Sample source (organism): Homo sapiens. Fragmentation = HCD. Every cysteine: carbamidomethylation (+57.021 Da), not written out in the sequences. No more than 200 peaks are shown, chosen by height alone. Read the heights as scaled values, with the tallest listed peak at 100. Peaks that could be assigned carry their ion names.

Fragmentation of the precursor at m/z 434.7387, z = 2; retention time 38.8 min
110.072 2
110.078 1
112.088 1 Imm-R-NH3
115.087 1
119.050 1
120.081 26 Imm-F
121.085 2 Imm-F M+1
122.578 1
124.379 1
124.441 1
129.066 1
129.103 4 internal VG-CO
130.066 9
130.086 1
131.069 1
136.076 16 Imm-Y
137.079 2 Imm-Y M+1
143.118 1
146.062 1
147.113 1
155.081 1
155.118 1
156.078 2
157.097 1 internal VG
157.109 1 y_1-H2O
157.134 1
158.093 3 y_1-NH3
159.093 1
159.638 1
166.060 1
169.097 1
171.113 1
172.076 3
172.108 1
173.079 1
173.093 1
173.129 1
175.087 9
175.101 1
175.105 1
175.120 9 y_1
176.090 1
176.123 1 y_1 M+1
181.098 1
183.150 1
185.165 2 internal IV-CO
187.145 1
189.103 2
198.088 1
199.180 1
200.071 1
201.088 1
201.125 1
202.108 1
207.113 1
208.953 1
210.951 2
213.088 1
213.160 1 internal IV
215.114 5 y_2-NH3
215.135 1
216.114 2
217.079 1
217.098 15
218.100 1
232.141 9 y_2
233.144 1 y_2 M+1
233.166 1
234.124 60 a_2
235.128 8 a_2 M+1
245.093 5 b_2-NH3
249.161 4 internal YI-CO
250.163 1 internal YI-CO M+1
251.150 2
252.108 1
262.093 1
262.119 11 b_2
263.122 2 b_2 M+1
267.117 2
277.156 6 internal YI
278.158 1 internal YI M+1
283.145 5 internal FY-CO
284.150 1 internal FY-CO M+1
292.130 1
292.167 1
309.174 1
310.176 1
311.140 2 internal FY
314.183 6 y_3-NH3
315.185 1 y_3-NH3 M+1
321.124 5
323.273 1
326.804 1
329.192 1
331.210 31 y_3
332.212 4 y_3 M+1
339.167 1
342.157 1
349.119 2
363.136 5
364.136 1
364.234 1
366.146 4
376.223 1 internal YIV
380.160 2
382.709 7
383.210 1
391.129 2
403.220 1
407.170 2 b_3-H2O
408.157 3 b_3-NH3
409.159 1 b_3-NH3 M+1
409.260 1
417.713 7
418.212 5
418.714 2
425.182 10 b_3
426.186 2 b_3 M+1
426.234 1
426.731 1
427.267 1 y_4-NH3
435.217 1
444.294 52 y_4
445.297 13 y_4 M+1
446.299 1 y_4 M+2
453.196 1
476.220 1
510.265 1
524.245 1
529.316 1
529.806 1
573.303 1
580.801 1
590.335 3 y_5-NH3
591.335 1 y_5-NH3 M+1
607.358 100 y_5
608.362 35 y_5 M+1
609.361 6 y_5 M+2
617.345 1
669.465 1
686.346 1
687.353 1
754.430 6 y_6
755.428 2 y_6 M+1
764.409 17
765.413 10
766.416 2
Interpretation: NFYIVGR, probability 99%
Modifications: none | Elemental formula: C41H61N11O10 | Theoretical neutral mass: 867.4603 Da | Cleavages seen: 6 of 6 | Stretches of unproven order: none